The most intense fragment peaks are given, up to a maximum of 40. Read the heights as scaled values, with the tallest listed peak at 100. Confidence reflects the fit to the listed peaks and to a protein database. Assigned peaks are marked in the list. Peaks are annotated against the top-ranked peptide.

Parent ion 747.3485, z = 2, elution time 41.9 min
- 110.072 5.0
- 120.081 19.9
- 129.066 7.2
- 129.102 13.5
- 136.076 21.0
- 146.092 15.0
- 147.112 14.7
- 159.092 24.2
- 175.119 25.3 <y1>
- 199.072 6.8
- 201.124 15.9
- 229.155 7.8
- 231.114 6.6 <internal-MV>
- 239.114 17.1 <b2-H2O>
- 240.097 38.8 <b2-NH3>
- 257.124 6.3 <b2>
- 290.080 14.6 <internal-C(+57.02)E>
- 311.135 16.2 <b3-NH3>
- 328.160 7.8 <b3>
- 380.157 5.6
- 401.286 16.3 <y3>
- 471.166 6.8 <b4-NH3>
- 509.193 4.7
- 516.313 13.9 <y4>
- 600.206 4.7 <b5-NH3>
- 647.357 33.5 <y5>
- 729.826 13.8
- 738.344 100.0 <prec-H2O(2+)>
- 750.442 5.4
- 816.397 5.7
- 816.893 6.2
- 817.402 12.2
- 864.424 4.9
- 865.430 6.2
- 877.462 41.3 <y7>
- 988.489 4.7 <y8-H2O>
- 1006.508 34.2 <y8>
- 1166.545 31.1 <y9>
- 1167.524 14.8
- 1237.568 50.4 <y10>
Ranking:
1. QQAC(+57.02)EMVMDILR - 0.99
Modifications: carbamidomethylation on C4
Chemical formula: C60H104N18O20S3
Calculated monoisotopic mass: 1492.6836 Da
Precursor mass error: -0.8 ppm
Bond coverage: 8 of 11
From protein: Far upstream element-binding protein 2 (KHSRP, Q92945)
Location: 293-304
Neutral mass: 1492.682 Da

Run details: The sample derives from Homo sapiens. Recorded for this sample: run type: fraction series; strain: Hep3B; material: cells; health: hepatocellular carcinoma; method: Q Exactive, data-dependent LC-MS/MS; fraction: fraction 8. These are HCD spectra.